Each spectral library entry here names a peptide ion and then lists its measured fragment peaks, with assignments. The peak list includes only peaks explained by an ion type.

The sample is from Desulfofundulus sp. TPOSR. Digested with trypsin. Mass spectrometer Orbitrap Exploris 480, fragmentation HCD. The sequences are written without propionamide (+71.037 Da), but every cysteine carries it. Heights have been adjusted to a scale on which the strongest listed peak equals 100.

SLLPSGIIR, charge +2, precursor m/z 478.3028
755.477 = 17 <y7>
642.397 = 100 <y6>
625.373 = 7 <y6-17>
545.345 = 15 <y5>
458.312 = 5 <y4>
321.702 = 28 <y6^2>
314.213 = 4 <b3>
201.124 = 43 <b2>
175.120 = 9 <y1>
173.130 = 34 <a2>
Estimated probability: 99%

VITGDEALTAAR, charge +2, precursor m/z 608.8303
1117.597 = 3 <y11>
1004.507 = 100 <y10>
903.457 = 28 <y9>
846.435 = 10 <y8>
731.410 = 16 <y7>
602.367 = 14 <y6>
600.320 = 3 <parent-17^2>
599.831 = 4 <parent-18^2>
550.293 = 4 <y11-18^2>
531.325 = 11 <y5>
502.760 = 3 <y10^2>
418.243 = 9 <y4>
317.195 = 3 <y3>
274.104 = 5 <int TGD>
215.141 = 3 <int IT>
213.160 = 28 <b2>
185.166 = 55 <a2>
175.121 = 3 <y1>
159.077 = 4 <int TG>
Estimated probability: 90%

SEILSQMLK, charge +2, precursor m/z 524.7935
961.536 = 4 <y8>
832.500 = 74 <y7>
719.416 = 94 <y6>
701.410 = 5 <y6-18>
606.332 = 84 <y5>
519.299 = 6 <y4>
502.276 = 5 <y4-17>
460.223 = 13 <int LSQM>
391.242 = 12 <y3>
347.139 = 12 <int SQM>
330.167 = 19 <b3>
329.183 = 9 <int LSQ>
311.173 = 4 <int LSQ-18>
260.199 = 10 <y2>
227.177 = 4 <int IL>
217.083 = 100 <b2>
216.099 = 10 <int SQ>
199.181 = 13 <int IL-28>
189.088 = 68 <a2>
147.114 = 13 <y1>
130.087 = 5 <y1-17>
129.103 = 11 <y1-18>
104.054 = 6 <immonium M>
102.056 = 5 <immonium E>
101.072 = 6 <immonium Q>
Estimated probability: 99%

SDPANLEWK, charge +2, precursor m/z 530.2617
857.455 = 43 <y7>
760.402 = 40 <y6>
711.352 = 9 <int PANLEW>
689.364 = 25 <y5>
575.323 = 9 <y4>
525.269 = 21 <int PANLE>
462.236 = 9 <y3>
429.231 = 100 <y7^2>
357.179 = 9 <int NLE>
333.193 = 21 <y2>
283.143 = 13 <int PAN>
203.068 = 23 <b2>
175.072 = 19 <a2>
147.114 = 22 <y1>
130.087 = 10 <y1-17>
129.103 = 28 <y1-18>
Estimated probability: 99%

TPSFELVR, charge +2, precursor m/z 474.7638
847.472 = 16 <y7>
750.417 = 100 <y6>
732.405 = 9 <y6-18>
663.385 = 44 <y5>
516.317 = 31 <y4>
465.758 = 7 <parent-18^2>
424.240 = 74 <y7^2>
387.272 = 14 <y3>
286.143 = 5 <b3>
274.190 = 4 <y2>
199.109 = 20 <b2>
185.093 = 12 <int PS>
175.120 = 30 <y1>
171.114 = 27 <a2>
158.094 = 4 <y1-17>
157.098 = 6 <int PS-28>
120.082 = 23 <immonium F>
Estimated probability: 99%

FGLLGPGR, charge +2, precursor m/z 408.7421
669.408 = 56 <y7>
612.384 = 21 <y6>
499.301 = 87 <y5>
482.274 = 3 <y5-17>
386.216 = 100 <y4>
369.191 = 7 <y4-17>
368.204 = 2 <y4-18>
329.195 = 15 <y3>
318.183 = 23 <b3>
312.166 = 5 <y3-17>
300.173 = 1 <b3-18>
290.190 = 1 <a3>
284.199 = 2 <int GLL>
250.157 = 1 <y5^2>
227.178 = 2 <int LL>
205.098 = 33 <b2>
199.182 = 9 <int LL-28>
177.103 = 7 <a2>
175.119 = 7 <y1>
171.114 = 2 <int GL>
155.083 = 2 <int GP>
143.119 = 2 <int GL-28>
120.081 = 70 <immonium F>
112.088 = 2 <immonium R-17>
Estimated probability: 99%